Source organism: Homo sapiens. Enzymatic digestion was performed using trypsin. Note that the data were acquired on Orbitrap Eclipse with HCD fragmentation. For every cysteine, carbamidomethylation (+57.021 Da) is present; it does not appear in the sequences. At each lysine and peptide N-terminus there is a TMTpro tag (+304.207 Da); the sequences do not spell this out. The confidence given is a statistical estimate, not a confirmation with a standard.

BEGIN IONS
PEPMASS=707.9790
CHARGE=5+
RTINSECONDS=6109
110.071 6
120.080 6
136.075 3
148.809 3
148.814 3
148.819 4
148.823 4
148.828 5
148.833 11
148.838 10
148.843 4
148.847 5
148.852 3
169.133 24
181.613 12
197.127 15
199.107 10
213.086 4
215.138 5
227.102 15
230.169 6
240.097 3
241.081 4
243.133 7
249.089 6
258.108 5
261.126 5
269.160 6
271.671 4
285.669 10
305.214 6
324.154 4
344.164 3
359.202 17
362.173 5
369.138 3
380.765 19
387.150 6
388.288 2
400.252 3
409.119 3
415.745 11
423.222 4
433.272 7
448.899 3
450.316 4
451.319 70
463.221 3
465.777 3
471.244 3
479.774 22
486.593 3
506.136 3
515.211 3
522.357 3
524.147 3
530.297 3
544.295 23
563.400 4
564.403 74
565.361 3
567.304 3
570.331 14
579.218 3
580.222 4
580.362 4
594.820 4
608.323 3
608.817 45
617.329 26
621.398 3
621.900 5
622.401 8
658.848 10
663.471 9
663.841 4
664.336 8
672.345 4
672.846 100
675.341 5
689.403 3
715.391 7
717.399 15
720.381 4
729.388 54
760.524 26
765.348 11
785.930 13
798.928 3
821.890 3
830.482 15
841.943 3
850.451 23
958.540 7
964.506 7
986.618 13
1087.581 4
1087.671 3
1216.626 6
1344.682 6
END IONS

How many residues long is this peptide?
Residues: 24.

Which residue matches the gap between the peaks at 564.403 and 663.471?
The gap is 99.068, which matches valine (V), residue mass 99.068.

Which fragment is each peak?
451.319 [y(1)] | 564.403 [y(2)] | 663.471 [y(3)] | 760.524 [y(4)] | 380.765 [y(4)^2] | 986.618 [y(6)] | 1087.671 [y(7)] | 433.272 [b(1)] | 570.331 [b(2)] | 285.669 [b(2)^2] | 717.399 [b(3)] | 359.202 [b(3)^2] | 830.482 [b(4)] | 415.745 [b(4)^2] | 958.540 [b(5)] | 479.774 [b(5)^2] | 1087.581 [b(6)] | 544.295 [b(6)^2] | 1216.626 [b(7)] | 608.817 [b(7)^2] | 1344.682 [b(8)] | 672.846 [b(8)^2] | 729.388 [b(9)^2] | 785.930 [b(10)^2] | 850.451 [b(11)^2] | 964.506 [b(13)^2] | 663.841 [b(8)-H2O^2] | 664.336 [b(8)-NH3^2] | 720.381 [b(9)-H2O^2] | 841.943 [b(11)-NH3^2] | 689.403 [a(3)] | 169.133 [int. PV-CO] | 197.127 [int. PV] | 199.107 [int. TP] | 215.138 [int. LT] | 227.102 [int. PE] | 240.097 [int. QE-H2O] | 243.133 [int. LE] | 249.089 [int. TM[Oxidation]] | 258.108 [int. QE] | 261.126 [int. M[Oxidation]L] | 324.154 [int. PEP] | 344.164 [int. TM[Oxidation]L-H2O] | 362.173 [int. TM[Oxidation]L] | 369.138 [int. QEE-H2O] | 387.150 [int. QEE] | 409.119 [int. CTM[Oxidation]] | 423.222 [int. PEPV] | 463.221 [int. TM[Oxidation]LT] | 471.244 [int. LEID] | 515.211 [int. QEEQ] | 524.147 [int. DCTM[Oxidation]] | 110.071 [immonium H] | 120.080 [immonium F] | 305.214 [whole tag]

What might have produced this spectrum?
1) QHFIQEEQILEIDCTM[Oxidation]LTPEPVLK 99%

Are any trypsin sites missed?
There are none.

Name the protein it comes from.
Glycine--tRNA ligase (GARS1, P41250), residues 167 to 190.

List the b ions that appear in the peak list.
b1, b2, b3, b4, b5, b6, b7, b8, b9, b10, b11 and b13.

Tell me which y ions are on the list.
y1, y2, y3, y4, y6 and y7.